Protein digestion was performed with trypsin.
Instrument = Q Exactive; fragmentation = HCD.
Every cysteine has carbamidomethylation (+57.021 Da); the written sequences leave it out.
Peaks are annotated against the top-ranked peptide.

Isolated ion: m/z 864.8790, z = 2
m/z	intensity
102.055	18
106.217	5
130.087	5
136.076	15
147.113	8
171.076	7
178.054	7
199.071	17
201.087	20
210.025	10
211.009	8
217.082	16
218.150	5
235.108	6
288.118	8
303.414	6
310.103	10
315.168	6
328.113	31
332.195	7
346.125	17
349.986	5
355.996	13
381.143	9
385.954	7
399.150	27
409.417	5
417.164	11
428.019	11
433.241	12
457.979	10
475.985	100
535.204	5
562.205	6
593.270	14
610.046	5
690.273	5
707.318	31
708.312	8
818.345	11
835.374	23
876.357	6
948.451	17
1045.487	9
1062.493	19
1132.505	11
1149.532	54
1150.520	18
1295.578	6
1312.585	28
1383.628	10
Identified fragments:
  147.11 y(1) +K
  218.15 y(2) +A
  332.20 y(3) +N
  433.24 y(4) +T
  593.27 y(5) +C
  707.32 y(6) +N
  835.37 y(7) +Q
  948.45 y(8) +L
  1062.49 y(9) +N
  1149.53 y(10) +S
  1312.59 y(11) +Y
  1383.63 y(12) +A
  217.08 b(2) +ES
  346.13 b(3) +E
  417.16 b(4) +A
  130.09 y(1)-NH3
  315.17 y(3)-NH3
  818.35 y(7)-NH3
  1045.49 y(9)-NH3
  1132.51 y(10)-NH3
  1295.58 y(11)-NH3
  199.07 b(2)-H2O
  328.11 b(3)-H2O
  399.15 b(4)-H2O
  562.21 b(5)-H2O
  876.36 b(8)-H2O
  102.06 a(1)
  201.09 int. EA
  235.11 int. AY
  288.12 int. SEA
  136.08 imm. Y
Sequence: ESEAYSNLQNCTNAK (prob. 99%)
PTMs: only the fixed ones | Precursor mass error: +0.8 ppm | Matched intensity: 65% | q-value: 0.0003 | Stretches of unproven order: E1-S2